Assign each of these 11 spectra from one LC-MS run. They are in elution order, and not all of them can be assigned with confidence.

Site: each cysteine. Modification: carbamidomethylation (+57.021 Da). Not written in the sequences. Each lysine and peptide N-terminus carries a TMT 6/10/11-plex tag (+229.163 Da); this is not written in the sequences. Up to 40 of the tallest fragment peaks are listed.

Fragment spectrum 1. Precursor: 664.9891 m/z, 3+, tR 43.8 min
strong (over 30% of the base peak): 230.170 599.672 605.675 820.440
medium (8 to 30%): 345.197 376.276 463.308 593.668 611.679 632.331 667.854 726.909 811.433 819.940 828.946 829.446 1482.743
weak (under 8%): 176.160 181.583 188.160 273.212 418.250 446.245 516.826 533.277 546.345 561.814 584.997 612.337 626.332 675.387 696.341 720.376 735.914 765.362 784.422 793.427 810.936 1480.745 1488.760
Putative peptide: DTSYS(+79.97)KET(+79.97)SK
Confidence in the match: firm, 98%
Calculated mass: 1991.9463 Da
Precursor error: -0.4 ppm
Observed mass: 1991.945 Da
Peak annotations: 230.170 -> cleaved tag, 345.197 -> b1, 376.276 -> y1, 418.250 -> a2, 446.245 -> b2, 463.308 -> y2, 516.826 -> y5-H3PO4(2+), 533.277 -> b3, 546.345 -> y3-H3PO4, 561.814 -> b6-H3PO4(2+), 626.332 -> b7-H3PO4(2+), 632.331 -> precursor-H3PO4(3+), 675.387 -> y4-H3PO4, 696.341 -> b4, 765.362 -> b5-H3PO4

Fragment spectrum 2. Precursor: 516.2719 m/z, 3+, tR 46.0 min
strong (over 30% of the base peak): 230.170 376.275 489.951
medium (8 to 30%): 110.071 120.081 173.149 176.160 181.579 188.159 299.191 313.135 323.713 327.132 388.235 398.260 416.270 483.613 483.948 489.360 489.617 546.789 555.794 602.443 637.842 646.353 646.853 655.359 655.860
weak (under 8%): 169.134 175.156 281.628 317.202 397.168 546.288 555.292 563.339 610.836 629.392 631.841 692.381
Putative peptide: S(+79.97)VFEENRK
Confidence in the match: firm, 99%
Calculated mass: 1545.7958 Da
Precursor error: -1.2 ppm
Observed mass: 1545.794 Da
Peak annotations: 120.081 -> imm F, 230.170 -> cleaved tag, 323.713 -> y3(2+), 376.275 -> y1, 388.235 -> y4(2+), 397.168 -> b1, 398.260 -> b2-H3PO4, 483.613 -> precursor-H3PO4(3+), 629.392 -> y3-NH3

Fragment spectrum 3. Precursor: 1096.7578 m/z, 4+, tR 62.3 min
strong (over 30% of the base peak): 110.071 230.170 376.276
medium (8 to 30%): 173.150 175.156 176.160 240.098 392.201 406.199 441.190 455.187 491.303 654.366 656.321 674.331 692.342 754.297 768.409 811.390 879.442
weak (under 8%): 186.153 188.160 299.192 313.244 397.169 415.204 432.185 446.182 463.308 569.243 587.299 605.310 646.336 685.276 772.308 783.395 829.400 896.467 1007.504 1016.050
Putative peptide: S(+79.97)SSNSHVESNTFQNKEETEVNADSAEQQNYDK
Confidence in the match: fair, 80%
Also possible: SS(+79.97)SNSHVESNTFQNKEETEVNADSAEQQNYDK - speculative, 5%; other - speculative, 15%
The doubt is over which residue is modified.
Observed mass: 4383.002 Da
Peak annotations (best match): 110.071 -> imm H, 230.170 -> cleaved tag, 376.276 -> y1, 397.169 -> b1, 406.199 -> b6-H3PO4(2+), 446.182 -> b6-H2O(2+), 455.187 -> b6(2+), 491.303 -> y2, 569.243 -> b8(2+), 587.299 -> b4-H3PO4, 654.366 -> y3, 656.321 -> y9(2+), 674.331 -> b5-H3PO4, 685.276 -> b4, 754.297 -> b5-H2O, 768.409 -> y4, 772.308 -> b5, 811.390 -> b6-H3PO4, 879.442 -> y5-NH3, 896.467 -> y5, 1007.504 -> y6-NH3

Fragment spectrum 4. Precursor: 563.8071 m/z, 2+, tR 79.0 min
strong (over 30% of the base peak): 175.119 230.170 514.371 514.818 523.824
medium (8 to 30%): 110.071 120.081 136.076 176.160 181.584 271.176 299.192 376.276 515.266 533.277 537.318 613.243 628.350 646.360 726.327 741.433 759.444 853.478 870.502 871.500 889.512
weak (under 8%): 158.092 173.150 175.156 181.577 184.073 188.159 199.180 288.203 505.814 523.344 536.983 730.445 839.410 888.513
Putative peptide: S(+79.97)TDLLIR
Confidence in the match: good, 85%
Also possible: S(+79.97)TDLIIR - speculative, 15%
These differ only by I and L, which have the same mass.
Calculated mass: 1125.5998 Da
Precursor error: -0.1 ppm
Observed mass: 1125.600 Da
Peak annotations (best match): 158.092 -> y1-NH3, 175.119 -> y1, 230.170 -> cleaved tag, 271.176 -> y2-NH3, 288.203 -> y2, 514.371 -> y4, 514.818 -> precursor-H3PO4(2+), 515.266 -> b3-H3PO4, 613.243 -> b3, 628.350 -> b4-H3PO4, 726.327 -> b4, 730.445 -> y6, 741.433 -> b5-H3PO4, 839.410 -> b5

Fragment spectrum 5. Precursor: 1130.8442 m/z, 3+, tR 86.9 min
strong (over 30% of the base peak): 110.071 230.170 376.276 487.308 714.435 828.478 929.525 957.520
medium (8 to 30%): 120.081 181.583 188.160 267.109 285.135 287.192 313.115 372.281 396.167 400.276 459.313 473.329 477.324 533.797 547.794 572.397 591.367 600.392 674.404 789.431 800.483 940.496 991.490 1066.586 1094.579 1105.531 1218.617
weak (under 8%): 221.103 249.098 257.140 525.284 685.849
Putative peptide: GISLNNEHFENDTNDVLNS(+79.97)DDM(+15.99)NTK
Confidence in the match: fair, 80%
Also possible: GISLNNEHFENDT(+79.97)NDVLNSDDM(+15.99)NTK - speculative, 15%
The doubt is over which residue is modified.
Observed mass: 3389.511 Da
Peak annotations (best match): 110.071 -> imm H, 120.081 -> imm F, 230.170 -> cleaved tag, 249.098 -> EH-H2O internal, 257.140 -> HF-CO internal, 267.109 -> EH internal, 285.135 -> HF internal, 287.192 -> b1, 372.281 -> a2, 376.276 -> y1, 400.276 -> b2, 459.313 -> a3, 477.324 -> y2, 487.308 -> b3, 547.794 -> b8(2+), 572.397 -> a4, 591.367 -> y3, 600.392 -> b4, 674.404 -> y4-CH4SO, 685.849 -> b10(2+), 714.435 -> b5, 789.431 -> y5-CH4SO, 800.483 -> a6, 828.478 -> b6, 929.525 -> a7, 940.496 -> b7-NH3, 957.520 -> b7, 1066.586 -> a8, 1094.579 -> b8

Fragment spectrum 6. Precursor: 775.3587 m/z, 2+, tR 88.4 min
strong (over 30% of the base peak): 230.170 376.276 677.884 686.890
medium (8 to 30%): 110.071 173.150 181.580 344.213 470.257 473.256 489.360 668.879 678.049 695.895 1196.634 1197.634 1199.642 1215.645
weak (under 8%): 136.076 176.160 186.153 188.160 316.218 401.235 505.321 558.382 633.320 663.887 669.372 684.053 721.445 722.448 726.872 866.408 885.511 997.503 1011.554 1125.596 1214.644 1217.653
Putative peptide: NGS(+79.97)YYS(+79.97)LK
Confidence in the match: firm, 98%
Calculated mass: 1548.7032 Da
Precursor error: -0.2 ppm
Observed mass: 1548.703 Da
Peak annotations: 136.076 -> imm Y, 230.170 -> cleaved tag, 316.218 -> a1, 344.213 -> b1, 376.276 -> y1, 401.235 -> b2, 470.257 -> b3-H3PO4, 489.360 -> y2, 558.382 -> y3-H3PO4, 633.320 -> b4-H3PO4, 721.445 -> y4-H3PO4

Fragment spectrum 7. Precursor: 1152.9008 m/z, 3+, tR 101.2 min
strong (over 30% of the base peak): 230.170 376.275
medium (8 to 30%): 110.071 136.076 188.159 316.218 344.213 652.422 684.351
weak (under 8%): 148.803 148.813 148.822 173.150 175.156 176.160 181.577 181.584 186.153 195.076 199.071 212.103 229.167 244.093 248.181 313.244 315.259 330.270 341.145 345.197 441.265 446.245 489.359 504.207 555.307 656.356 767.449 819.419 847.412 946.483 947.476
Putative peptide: NPNEYVQQDTFKQS(+79.97)EEDVDYLK
Confidence in the match: tentative, 60%
Also possible: NPNEYVQQDT(+79.97)FKQSEEDVDYLK - speculative, 30%
The doubt is over which residue is modified.
Observed mass: 3455.681 Da
Peak annotations (best match): 136.076 -> imm Y, 230.170 -> cleaved tag, 316.218 -> a1, 341.145 -> PNE internal, 344.213 -> b1, 376.275 -> y1, 441.265 -> b2, 489.359 -> y2, 504.207 -> PNEY internal, 555.307 -> b3, 652.422 -> y3, 656.356 -> a4, 684.351 -> b4, 767.449 -> y4, 819.419 -> a5, 847.412 -> b5, 946.483 -> b6

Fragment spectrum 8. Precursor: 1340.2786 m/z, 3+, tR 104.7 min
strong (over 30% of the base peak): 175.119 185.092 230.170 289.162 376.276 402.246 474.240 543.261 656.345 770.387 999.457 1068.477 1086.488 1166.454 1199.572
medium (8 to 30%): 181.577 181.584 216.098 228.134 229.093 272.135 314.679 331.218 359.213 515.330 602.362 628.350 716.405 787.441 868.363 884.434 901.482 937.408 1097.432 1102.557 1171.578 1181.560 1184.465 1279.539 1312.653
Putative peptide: EDS(+79.97)INNDSIITTTTATNINSCNNNSNNANSLLNR
Confidence in the match: firm, 99%
Calculated mass: 4017.8174 Da
Precursor error: -0.9 ppm
Observed mass: 4017.814 Da
Peak annotations: 175.119 -> y1, 216.098 -> TN internal, 228.134 -> IN internal, 229.093 -> NN internal, 230.170 -> cleaved tag, 272.135 -> y2-NH3, 289.162 -> y2, 331.218 -> a1, 359.213 -> b1, 402.246 -> y3, 474.240 -> b2, 515.330 -> y4, 543.261 -> b3-H3PO4, 602.362 -> y5, 656.345 -> b4-H3PO4, 716.405 -> y6, 770.387 -> b5-H3PO4, 787.441 -> y7, 868.363 -> b5, 884.434 -> b6-H3PO4, 901.482 -> y8, 999.457 -> b7-H3PO4, 1086.488 -> b8-H3PO4, 1097.432 -> b7, 1102.557 -> y10, 1166.454 -> b8-H2O, 1184.465 -> b8, 1199.572 -> b9-H3PO4, 1279.539 -> b9-H2O, 1312.653 -> b10-H3PO4

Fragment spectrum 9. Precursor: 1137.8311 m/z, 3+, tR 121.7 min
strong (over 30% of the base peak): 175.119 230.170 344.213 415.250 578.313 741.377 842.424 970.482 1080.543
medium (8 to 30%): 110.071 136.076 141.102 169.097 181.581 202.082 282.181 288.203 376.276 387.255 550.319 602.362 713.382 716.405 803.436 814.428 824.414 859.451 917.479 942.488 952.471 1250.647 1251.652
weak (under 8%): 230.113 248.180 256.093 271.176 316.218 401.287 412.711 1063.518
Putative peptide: NAYYTQPALCTDT(+79.97)GS(+79.97)EGIYNSNSNIIR
Confidence in the match: tentative, 40%
Also possible: NAYYTQPALCT(+79.97)DTGS(+79.97)EGIYNSNSNIIR - speculative, 35%; NAYYTQPALCT(+79.97)DT(+79.97)GSEGIYNSNSNIIR - speculative, 25%
The doubt is over which residue is modified.
Observed mass: 3410.471 Da
Peak annotations (best match): 136.076 -> imm Y, 141.102 -> PA-CO internal, 169.097 -> PA internal, 175.119 -> y1, 202.082 -> NS internal, 230.113 -> TQ internal, 230.170 -> cleaved tag, 271.176 -> y2-NH3, 282.181 -> PAL internal, 288.203 -> y2, 316.218 -> a1, 344.213 -> b1, 387.255 -> a2, 401.287 -> y3, 415.250 -> b2, 550.319 -> a3, 578.313 -> b3, 602.362 -> y5, 713.382 -> a4, 716.405 -> y6, 741.377 -> b4, 803.436 -> y7, 814.428 -> a5, 824.414 -> b5-H2O, 842.424 -> b5, 917.479 -> y8, 942.488 -> a6, 952.471 -> b6-H2O, 970.482 -> b6, 1063.518 -> y9-NH3, 1080.543 -> y9, 1250.647 -> y11, 1251.652 -> b9

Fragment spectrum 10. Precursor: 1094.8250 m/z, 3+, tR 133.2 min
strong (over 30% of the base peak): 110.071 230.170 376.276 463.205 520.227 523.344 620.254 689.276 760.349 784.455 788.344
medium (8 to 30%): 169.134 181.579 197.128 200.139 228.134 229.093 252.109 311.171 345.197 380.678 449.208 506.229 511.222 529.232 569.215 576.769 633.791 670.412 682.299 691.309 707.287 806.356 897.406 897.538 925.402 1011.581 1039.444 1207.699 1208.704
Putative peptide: DCDS(+79.97)VHNINNVESDS(+79.97)PVNINFFK
Confidence in the match: fair, 80%
Also possible: DCDS(+79.97)VHNINNVES(+79.97)DSPVNINFFK - speculative, 20%
The doubt is over which residue is modified.
Observed mass: 3281.453 Da
Peak annotations (best match): 110.071 -> imm H, 169.134 -> PV-CO internal, 197.128 -> PV internal, 200.139 -> NI-CO internal, 228.134 -> NI internal, 229.093 -> NN internal, 230.170 -> cleaved tag, 252.109 -> HN internal, 311.171 -> PVN internal, 345.197 -> b1, 376.276 -> y1, 463.205 -> b6-H3PO4(2+), 520.227 -> b7-H3PO4(2+), 523.344 -> y2, 569.215 -> b7(2+), 576.769 -> b8-H3PO4(2+), 620.254 -> b3, 633.791 -> b9-H3PO4(2+), 670.412 -> y3, 689.276 -> b4-H3PO4, 784.455 -> y4, 788.344 -> b5-H3PO4, 897.538 -> y5, 925.402 -> b6-H3PO4, 1011.581 -> y6, 1039.444 -> b7-H3PO4, 1207.699 -> y8, 1208.704 -> y8 13C

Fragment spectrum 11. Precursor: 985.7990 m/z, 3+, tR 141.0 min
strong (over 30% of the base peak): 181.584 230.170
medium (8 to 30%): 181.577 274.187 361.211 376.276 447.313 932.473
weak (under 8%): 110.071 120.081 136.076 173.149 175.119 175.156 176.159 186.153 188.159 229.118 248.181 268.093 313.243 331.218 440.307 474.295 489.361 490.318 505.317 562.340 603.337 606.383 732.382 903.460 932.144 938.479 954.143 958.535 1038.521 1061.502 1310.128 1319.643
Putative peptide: MLEEAEEKLS(+79.97)ETNEM(+15.99)FSEVR
Confidence in the match: speculative, 30%
Also possible: MLEEAEEKLSET(+79.97)NEM(+15.99)FSEVR - speculative, 30%; MLEEAEEKLSETNEM(+15.99)FS(+79.97)EVR - speculative, 25%
The doubt is over which residue is modified.
Observed mass: 2954.375 Da
Peak annotations (best match): 120.081 -> imm F, 175.119 -> y1, 230.170 -> cleaved tag, 274.187 -> y2, 361.211 -> b1, 474.295 -> b2, 603.337 -> b3, 732.382 -> b4, 1061.502 -> b7

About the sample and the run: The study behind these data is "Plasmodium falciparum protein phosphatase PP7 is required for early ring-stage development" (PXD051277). Sample organism: Plasmodium falciparum 3D7. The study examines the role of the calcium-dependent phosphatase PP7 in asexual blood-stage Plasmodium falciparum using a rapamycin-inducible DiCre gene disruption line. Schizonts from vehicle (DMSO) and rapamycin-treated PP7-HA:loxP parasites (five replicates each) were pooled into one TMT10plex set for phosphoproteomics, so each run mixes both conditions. Experimental condition: strain: 3D7 DiCre PP7-HA:loxP; material: schizonts (saponin-lysed parasite pellet); medium: RPMI 1640 with Albumax II in human erythrocytes; extract: SMOAC phosphopeptide enrichment, basic reversed-phase fractionation; tmt channels: vehicle (DMSO) vs rapamycin-induced PP7 disruption, 5 each; fraction: fraction 4. Digestion enzyme: trypsin. The instrument was Orbitrap Eclipse, and the fragmentation method was HCD.